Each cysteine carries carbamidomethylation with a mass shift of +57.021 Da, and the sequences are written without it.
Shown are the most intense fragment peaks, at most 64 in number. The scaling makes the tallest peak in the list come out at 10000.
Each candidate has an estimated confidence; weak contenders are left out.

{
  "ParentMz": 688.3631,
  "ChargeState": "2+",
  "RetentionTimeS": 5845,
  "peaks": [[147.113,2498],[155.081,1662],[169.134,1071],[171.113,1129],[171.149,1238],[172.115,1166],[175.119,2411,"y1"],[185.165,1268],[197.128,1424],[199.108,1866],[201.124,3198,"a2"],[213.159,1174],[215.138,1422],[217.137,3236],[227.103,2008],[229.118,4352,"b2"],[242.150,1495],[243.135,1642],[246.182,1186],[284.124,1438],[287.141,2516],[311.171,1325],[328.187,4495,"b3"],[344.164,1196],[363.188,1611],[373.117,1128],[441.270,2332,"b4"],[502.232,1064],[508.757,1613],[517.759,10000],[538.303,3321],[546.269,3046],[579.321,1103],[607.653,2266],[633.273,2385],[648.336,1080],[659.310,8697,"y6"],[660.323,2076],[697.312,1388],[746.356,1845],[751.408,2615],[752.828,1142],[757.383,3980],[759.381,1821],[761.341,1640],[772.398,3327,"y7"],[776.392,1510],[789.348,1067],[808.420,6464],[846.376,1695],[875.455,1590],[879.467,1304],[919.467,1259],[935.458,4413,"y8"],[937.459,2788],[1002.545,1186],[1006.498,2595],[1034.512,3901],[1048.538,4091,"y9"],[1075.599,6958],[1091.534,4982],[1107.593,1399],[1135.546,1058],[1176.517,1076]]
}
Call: DLVLYLPSQDGR 99%
Formula: C61H98N16O20
Calculated monoisotopic mass: 1374.7143 Da
Intensity explained: 24%
Neutral mass: 1374.712 Da

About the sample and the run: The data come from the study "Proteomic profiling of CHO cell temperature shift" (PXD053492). Organism of origin: Cricetulus griseus. Experimental condition: strain: CHO-K1 (monoclonal antibody producing); material: cells; medium: SFM-II; treatment: 37 °C (no shift). The protease used was trypsin. Instrument used: Orbitrap Eclipse. Fragmentation used: HCD.